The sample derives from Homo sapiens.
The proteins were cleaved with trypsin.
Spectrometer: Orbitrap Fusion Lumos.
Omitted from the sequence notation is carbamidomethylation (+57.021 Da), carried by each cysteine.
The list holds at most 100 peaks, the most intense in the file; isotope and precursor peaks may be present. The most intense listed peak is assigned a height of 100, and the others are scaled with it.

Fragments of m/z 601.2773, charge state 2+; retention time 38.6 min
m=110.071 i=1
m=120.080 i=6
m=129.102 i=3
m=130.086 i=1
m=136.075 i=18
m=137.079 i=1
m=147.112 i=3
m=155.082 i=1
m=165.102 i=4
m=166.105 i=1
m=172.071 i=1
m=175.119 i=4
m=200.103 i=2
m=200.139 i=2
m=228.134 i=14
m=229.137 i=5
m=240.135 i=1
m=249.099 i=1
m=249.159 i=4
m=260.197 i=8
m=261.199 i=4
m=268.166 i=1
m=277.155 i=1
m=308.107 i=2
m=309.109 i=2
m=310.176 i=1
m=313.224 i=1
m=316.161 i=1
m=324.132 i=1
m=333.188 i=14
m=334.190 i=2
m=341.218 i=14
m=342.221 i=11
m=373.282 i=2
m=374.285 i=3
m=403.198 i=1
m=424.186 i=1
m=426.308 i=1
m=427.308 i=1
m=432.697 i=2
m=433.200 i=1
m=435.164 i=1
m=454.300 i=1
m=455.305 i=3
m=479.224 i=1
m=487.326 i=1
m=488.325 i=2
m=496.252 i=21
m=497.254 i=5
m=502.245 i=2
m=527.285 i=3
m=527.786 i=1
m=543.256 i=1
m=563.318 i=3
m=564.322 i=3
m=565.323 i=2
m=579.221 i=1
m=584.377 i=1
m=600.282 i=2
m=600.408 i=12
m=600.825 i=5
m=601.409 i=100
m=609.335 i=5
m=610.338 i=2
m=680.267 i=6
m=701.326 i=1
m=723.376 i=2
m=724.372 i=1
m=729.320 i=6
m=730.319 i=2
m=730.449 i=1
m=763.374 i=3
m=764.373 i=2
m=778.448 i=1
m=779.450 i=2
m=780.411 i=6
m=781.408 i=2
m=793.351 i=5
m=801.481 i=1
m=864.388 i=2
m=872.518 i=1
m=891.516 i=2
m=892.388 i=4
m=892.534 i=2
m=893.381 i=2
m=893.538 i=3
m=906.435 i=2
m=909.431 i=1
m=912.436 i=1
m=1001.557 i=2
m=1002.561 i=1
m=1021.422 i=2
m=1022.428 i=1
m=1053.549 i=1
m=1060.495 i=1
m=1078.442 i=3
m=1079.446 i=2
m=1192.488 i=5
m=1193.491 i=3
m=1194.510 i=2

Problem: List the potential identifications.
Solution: EYEGNLYGTR [99%]

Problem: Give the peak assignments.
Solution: immonium Y at 136.08, immonium Y iso1 at 137.08, y1 at 175.12, y3-NH3 at 316.16, y3 at 333.19, y3 iso1 at 334.19, y4-NH3 at 479.22, y4 at 496.25, y4 iso1 at 497.25, y5 at 609.34, y5 iso1 at 610.34, y6 at 723.38, y7-NH3 at 763.37, y7-NH3 iso1 at 764.37, y8 at 909.43

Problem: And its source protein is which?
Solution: MAGUK p55 subfamily member 2 (MPP2, Q14168), residues 445 to 454.

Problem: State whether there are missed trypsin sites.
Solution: No missed cleavages.

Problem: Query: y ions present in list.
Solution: y1, y3, y4, y5, y6 and y8.

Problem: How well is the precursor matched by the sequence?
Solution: The deviation from the calculated m/z of 601.2778 is -0.9 ppm.